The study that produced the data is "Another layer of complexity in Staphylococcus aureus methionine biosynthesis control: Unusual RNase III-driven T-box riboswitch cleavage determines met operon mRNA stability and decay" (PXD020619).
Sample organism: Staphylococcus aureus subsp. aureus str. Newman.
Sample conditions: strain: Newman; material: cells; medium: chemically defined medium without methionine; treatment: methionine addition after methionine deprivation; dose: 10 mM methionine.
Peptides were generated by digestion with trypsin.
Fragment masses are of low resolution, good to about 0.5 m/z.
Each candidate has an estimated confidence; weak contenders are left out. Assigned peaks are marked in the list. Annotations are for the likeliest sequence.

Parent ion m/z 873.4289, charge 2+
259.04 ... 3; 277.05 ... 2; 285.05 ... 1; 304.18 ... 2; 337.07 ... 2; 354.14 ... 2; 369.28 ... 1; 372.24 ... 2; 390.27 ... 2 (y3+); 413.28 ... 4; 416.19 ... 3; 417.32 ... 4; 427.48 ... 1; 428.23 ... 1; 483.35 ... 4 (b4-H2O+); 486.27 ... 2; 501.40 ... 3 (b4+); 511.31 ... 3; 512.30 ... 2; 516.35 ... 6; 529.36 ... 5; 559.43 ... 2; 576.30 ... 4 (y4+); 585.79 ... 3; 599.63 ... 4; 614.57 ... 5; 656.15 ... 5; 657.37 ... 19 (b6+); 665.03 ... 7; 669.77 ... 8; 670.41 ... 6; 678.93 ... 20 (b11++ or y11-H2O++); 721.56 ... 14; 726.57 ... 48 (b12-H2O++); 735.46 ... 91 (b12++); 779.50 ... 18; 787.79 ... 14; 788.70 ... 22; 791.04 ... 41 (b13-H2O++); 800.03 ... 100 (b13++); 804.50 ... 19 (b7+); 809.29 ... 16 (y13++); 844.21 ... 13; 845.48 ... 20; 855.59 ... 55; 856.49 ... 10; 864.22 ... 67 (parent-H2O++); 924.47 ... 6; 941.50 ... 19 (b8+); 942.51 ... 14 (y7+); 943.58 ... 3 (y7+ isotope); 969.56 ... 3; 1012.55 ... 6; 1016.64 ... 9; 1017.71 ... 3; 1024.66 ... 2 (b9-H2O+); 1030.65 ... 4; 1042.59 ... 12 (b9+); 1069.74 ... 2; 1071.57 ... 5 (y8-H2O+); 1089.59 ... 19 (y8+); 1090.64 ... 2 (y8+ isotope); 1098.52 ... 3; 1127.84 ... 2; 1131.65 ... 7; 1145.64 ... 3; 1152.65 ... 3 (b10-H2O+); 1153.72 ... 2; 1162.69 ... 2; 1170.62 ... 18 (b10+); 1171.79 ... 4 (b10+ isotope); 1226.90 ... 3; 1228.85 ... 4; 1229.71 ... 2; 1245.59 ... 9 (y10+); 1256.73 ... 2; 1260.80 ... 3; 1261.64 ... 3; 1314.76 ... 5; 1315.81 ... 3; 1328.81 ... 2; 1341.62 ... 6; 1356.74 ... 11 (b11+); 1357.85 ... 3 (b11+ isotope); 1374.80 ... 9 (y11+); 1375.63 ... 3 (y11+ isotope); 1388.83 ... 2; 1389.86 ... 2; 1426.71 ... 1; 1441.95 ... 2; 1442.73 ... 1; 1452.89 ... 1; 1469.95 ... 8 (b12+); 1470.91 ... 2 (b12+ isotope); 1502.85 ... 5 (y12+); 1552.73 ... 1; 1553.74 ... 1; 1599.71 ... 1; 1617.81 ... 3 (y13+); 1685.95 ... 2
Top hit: KDKEGVFHTQWIEE
Assignment confidence: 99%
Also possible: -
Chemical formula: C79H116N20O25; Monoisotopic mass: 1744.8420 Da; Precursor error: +0.7 ppm; Share of listed intensity explained: 62%; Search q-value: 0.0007